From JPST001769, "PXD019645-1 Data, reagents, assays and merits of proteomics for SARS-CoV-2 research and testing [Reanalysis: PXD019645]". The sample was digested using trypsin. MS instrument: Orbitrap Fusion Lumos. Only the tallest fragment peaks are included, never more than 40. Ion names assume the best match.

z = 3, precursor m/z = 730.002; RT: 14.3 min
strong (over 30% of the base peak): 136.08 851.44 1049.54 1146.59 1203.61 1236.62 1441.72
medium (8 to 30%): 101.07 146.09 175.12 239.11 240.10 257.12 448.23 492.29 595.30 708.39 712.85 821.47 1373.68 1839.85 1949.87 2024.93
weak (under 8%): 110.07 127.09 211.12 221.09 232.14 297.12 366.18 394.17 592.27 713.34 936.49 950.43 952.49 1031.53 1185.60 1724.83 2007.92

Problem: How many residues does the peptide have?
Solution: 17 amino acid residues.

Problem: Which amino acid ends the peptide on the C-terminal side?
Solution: Arginine, symbol R.

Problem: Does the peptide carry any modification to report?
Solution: Yes. Modification list: carbamidomethylation on C15.

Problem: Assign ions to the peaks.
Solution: immonium Y = 136.08 | y(9) = 1236.62 | y(4) = 595.30 | y(16) = 2024.93 | y(5) = 708.39 | y(6) = 821.47 | y(10) = 1373.68 | y(14) = 1839.85 | y(1) = 175.12 | y(3) = 448.23 | immonium Q = 101.07 | immonium H = 110.07 | y(13) = 1724.83 | y(16)-NH3 = 2007.92 | b(2) = 221.09 | y(7) = 936.49

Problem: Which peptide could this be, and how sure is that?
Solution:
- YGQDYSTHWNDLLFC[Carbamidomethyl]LR (firm, 99%)

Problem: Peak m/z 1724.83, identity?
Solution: The peak at m/z 1724.83 is assigned to y(13), which represents the last 13 residues (YSTHWNDLLFCLR), charge 1+.

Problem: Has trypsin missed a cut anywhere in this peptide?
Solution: It has none.

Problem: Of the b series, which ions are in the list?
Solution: b2.